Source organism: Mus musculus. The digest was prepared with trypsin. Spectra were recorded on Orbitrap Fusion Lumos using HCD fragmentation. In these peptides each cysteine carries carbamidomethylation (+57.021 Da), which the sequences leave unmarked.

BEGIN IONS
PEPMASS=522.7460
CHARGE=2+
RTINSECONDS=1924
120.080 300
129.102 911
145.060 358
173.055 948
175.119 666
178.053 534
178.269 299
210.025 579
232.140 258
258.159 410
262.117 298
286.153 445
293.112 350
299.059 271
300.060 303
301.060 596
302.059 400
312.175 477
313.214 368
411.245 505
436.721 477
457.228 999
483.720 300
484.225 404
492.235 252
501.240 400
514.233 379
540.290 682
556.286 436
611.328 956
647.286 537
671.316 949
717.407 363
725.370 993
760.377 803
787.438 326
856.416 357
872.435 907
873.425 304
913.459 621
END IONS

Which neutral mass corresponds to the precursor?
It comes to 1043.477 Da, via (m/z − 1.00728) × 2.

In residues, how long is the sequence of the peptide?
A total of 9 residues.

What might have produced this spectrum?
MGGKDFSFR (prob. 90%)

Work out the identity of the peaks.
y1 175.119, y4 556.286, y5 671.316, y7 856.416, y8 913.459, y8(2+) 457.228, precursor-17(2+) 514.233, immonium F 120.080

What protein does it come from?
Atlastin-3 (Atl3, Q91YH5), residues 404 to 412.